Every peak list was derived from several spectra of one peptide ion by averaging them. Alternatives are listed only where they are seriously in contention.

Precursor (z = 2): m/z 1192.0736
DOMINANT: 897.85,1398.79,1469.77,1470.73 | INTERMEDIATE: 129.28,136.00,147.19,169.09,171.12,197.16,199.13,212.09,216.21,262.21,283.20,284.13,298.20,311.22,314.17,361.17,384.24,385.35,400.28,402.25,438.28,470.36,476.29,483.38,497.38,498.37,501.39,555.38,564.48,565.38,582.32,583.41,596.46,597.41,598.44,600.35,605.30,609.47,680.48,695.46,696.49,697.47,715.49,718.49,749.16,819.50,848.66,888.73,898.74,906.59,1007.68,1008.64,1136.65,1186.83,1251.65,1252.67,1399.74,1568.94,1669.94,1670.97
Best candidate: VVDAN[+0.9840]TITVAFDETSTLEDVDK (confident, 99%)
PTMs: deamidation on N5
Chemical formula: C102H163N23O42
Share of listed intensity explained: 48%
Bond coverage: 17 of 21
Stretches of unproven order: A4-I7
Fragment assignments: 147.19 -> y1, 262.21 -> y2, 361.17 -> y3, 476.29 -> y4, 605.30 -> y5, 718.49 -> y6, 819.50 -> y7, 906.59 -> y8, 1007.68 -> y9, 1136.65 -> y10, 1251.65 -> y11, 1398.79 -> y12, 1469.77 -> y13, 1568.94 -> y14, 1669.94 -> y15, 199.13 -> b2, 314.17 -> b3, 129.28 -> y1-H2O, 483.38 -> b5-NH3, 583.41 -> b6-H2O, 696.49 -> b7-H2O, 697.47 -> b7-NH3, 171.12 -> a2, 1252.67 -> y11 iso1, 1399.74 -> y12 iso1, 1470.73 -> y13 iso1, 1670.97 -> y15 iso1

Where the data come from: The sample derives from Zea mays. Fragmentation was carried out by HCD. Fragment m/z values are accurate only to about 0.5.